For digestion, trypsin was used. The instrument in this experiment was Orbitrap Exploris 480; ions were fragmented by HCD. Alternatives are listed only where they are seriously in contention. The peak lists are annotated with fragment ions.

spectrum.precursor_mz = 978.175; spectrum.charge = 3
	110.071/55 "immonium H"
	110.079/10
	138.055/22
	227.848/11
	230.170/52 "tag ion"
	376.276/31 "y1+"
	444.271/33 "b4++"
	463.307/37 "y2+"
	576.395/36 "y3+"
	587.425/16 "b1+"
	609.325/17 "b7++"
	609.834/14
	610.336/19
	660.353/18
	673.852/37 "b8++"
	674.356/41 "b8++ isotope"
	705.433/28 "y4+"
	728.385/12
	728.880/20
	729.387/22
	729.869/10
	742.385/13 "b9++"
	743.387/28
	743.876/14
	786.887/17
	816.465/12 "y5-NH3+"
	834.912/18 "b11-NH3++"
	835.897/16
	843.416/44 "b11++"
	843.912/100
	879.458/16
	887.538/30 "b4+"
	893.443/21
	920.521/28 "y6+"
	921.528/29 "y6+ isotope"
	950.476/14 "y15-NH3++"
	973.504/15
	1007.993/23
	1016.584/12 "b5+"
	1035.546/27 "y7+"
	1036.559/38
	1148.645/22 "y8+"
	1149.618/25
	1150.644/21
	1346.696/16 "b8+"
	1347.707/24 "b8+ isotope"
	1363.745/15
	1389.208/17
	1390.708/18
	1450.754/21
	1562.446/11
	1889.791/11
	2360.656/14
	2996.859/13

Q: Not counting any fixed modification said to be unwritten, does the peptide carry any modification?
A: Yes, this peptide has a TMT 6/10/11-plex tag on the N-terminus, a TMT 6/10/11-plex tag on K1 and a TMT 6/10/11-plex tag on K20.

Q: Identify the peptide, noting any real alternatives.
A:
#1 (tmt)-K(tmt)ANDESNEHSDVIDSQELSK(tmt) (near certain, 99%)

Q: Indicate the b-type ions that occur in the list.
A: b1, b4, b5, b7, b8, b9 and b11.

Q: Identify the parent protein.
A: Osteopontin (SPP1, P10451), residues 249 to 268.

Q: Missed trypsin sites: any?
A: 1 left uncut: after K1.

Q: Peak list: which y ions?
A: y1, y2, y3, y4, y6, y7 and y8.